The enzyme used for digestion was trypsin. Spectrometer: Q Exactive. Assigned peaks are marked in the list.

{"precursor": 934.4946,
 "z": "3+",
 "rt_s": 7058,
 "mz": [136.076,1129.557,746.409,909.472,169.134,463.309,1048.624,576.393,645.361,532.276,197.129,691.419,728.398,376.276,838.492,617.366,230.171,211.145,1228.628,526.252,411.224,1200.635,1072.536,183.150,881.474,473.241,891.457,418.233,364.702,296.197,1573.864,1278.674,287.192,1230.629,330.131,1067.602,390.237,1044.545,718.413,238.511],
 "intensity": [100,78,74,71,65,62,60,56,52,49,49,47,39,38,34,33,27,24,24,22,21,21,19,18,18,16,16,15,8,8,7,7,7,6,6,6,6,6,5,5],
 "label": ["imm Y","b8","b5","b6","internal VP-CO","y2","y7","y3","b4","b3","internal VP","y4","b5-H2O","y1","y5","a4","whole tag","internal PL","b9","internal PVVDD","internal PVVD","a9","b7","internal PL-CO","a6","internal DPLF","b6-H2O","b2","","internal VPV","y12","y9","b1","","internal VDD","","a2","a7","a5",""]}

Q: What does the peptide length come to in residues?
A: 21 amino acid residues.

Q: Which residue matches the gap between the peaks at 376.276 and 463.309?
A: For a gap of 87.033, the match is serine (S), with residue mass 87.032.

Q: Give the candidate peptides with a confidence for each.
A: [TMT6plex]-GMNITYYGVPVVDDPLFDISK[TMT6plex], high

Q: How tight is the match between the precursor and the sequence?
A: The mass error is -5.1 ppm, as the calculated m/z is 934.4994.

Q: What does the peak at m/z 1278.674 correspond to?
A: The ion y9 gives the peak at m/z 1278.674; it corresponds to the last 9 residues (DDPLFDISK), charge 1+.